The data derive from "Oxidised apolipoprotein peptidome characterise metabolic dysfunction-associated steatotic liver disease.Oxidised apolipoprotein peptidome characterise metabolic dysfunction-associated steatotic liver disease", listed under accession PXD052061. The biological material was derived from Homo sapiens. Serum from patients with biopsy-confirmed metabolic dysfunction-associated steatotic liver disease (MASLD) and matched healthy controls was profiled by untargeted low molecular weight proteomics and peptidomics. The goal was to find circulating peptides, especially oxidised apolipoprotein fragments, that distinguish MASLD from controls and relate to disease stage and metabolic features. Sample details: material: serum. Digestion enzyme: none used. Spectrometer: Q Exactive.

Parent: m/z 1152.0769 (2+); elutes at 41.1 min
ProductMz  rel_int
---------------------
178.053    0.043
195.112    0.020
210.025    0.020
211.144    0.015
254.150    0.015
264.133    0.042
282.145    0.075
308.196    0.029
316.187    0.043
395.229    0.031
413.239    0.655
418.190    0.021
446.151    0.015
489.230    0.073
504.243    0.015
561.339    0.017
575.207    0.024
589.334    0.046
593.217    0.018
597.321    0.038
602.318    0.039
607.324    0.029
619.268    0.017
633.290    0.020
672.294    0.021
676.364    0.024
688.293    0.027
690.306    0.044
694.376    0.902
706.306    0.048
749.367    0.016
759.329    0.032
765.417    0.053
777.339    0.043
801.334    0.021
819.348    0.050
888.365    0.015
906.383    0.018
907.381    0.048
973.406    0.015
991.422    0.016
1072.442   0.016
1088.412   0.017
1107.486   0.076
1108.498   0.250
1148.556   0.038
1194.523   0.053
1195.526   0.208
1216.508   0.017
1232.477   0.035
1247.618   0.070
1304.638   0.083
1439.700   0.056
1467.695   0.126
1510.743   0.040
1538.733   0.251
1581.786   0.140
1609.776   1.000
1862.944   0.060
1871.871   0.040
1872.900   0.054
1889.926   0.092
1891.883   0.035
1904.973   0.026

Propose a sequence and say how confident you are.
(pyro)-QLRPEHFQEVGYAAPPSPPLS
Estimated confidence: 0.99
Could also be: n/a

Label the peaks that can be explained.
mz,ion
195.112,int PP
211.144,int PL
264.133,int PPS-H2O
282.145,int PPS
308.196,int PPL
316.187,y3
395.229,y4-H2O
413.239,y4
504.243,int FQEV
589.334,int PPSPPL
597.321,y6
607.324,b5
676.364,y7-H2O
694.376,y7
765.417,y8
1148.556,b9
1247.618,b10
1304.638,b11
1439.700,a12
1467.695,b12
1510.743,a13
1538.733,b13
1581.786,a14
1609.776,b14
1872.900,b17-H2O

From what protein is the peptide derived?
Extracellular matrix protein 1 (ECM1, Q16610), residues 32 to 52.